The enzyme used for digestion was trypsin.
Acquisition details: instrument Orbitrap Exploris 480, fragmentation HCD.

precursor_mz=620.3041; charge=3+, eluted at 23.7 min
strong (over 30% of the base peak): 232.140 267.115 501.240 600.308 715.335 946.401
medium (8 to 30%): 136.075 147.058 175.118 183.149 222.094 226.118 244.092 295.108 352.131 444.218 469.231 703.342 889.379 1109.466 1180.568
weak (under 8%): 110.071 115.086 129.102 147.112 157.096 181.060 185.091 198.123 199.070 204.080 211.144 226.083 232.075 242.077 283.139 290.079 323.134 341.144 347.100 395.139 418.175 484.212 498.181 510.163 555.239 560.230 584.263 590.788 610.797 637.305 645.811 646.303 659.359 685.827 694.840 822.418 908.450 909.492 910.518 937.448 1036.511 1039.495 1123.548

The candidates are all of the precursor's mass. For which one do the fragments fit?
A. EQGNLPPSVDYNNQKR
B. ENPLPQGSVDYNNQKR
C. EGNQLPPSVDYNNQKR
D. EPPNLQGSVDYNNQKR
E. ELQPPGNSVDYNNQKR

It is B, ENPLPQGSVDYNNQKR.

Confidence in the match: near certain
Interpreted peaks: 136.075 immonium Y, 175.118 y1, 226.083 b2-H2O, 244.092 b2, 323.134 b3-H2O, 341.144 b3, 469.231 y7++, 590.788 y10++, 645.811 y11-H2O++, 646.303 y11-NH3++, 659.359 y5, 703.342 y12++, 822.418 y6, 937.448 y7, 1036.511 y8, 1123.548 y9, 1180.568 y10